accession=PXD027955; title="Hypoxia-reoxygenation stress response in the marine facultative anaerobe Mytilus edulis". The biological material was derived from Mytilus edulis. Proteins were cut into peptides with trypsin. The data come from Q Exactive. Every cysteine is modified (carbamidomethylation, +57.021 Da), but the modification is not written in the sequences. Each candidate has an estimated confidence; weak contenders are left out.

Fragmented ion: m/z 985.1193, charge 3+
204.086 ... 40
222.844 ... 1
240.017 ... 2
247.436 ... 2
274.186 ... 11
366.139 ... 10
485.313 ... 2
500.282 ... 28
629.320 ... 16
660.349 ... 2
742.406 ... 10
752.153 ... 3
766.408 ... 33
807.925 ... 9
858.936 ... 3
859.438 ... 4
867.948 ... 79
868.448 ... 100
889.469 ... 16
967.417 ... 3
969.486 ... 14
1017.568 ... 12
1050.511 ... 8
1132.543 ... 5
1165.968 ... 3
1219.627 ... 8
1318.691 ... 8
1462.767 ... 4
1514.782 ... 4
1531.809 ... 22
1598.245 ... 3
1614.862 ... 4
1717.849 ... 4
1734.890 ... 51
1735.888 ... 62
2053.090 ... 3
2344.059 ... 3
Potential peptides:
* VNVSDKFIEPEVR plus an N-glycan near 1420 Da; its composition is open, taking the precursor as the M+2 isotope peak, probability 90%
Peak identities:
HexNAc oxonium 204.086
y(2) 274.186
HexHexNAc oxonium 366.139
y(4) 500.282
y(5) 629.320
y(6) 742.406
Y0++ 766.408
Y1++ 867.948
Y1++ isotope 868.448
y(7) 889.469
Y2++ 969.486
y(8) 1017.568
Y3++ 1050.511
y(10) 1219.627
y(11) 1318.691
Y0 1531.809
Y1 1734.890
Y1 isotope 1735.888